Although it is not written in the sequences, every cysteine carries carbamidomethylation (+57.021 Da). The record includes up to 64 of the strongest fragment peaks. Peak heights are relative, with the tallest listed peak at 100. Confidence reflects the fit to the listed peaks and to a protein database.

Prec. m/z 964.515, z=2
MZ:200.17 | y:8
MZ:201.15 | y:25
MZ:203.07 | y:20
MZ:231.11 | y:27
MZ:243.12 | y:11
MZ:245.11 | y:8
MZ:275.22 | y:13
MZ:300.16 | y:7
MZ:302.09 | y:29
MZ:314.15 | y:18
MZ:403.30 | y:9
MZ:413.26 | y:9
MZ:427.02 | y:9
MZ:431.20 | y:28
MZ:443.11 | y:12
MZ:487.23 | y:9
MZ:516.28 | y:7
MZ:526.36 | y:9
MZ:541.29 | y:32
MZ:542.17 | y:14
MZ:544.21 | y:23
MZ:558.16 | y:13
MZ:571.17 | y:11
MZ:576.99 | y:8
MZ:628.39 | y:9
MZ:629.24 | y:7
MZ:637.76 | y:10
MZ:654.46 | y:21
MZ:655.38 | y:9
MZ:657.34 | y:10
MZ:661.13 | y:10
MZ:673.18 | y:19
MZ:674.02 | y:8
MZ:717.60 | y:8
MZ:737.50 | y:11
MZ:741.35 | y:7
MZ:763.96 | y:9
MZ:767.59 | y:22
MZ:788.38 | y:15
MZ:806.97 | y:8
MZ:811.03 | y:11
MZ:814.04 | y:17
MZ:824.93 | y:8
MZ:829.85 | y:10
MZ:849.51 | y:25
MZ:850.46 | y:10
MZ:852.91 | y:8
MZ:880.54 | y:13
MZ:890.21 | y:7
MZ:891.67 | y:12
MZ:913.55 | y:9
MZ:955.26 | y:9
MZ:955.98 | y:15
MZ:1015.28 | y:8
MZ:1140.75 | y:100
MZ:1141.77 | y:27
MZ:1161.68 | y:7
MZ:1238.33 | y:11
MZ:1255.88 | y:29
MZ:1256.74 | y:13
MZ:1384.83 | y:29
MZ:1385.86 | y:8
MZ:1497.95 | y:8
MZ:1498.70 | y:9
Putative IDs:
* MVAELEDPYILIHEKK (confidence 99%)
PTMs: none
Chemical formula: C88H142N20O26S
Intensity explained: 66%
Cleavages seen: 12 of 15
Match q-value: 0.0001
Peaks accounted for: 203.07 a2, 231.11 b2, 275.22 y2, 302.09 b3, 403.30 a4, 413.26 b4-H2O, 431.20 b4, 516.28 a5, 526.36 b5-H2O, 541.29 y4, 542.17 y4 M+1, 544.21 b5, 571.17 y9^2, 628.39 y10^2, 654.46 y5, 673.18 b6, 674.02 b6 M+1, 767.59 y6, 788.38 b7, 814.04 y13^2, 849.51 y14^2, 880.54 y7, 890.21 y15-H2O^2, 891.67 b15^2, 1140.75 y9, 1141.77 y9 M+1, 1161.68 b10, 1255.88 y10, 1256.74 y10 M+1, 1384.83 y11, 1385.86 y11 M+1, 1497.95 y12

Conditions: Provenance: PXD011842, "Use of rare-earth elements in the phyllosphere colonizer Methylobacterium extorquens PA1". Species of origin: Methylorubrum extorquens PA1. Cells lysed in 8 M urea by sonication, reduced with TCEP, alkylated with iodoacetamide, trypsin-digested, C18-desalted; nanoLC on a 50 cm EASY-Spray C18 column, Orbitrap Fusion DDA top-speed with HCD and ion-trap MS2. The digest was prepared with trypsin. The fragmentation method was HCD, and the measurements were made on Orbitrap Fusion. Fragment m/z values are accurate only to about 0.5.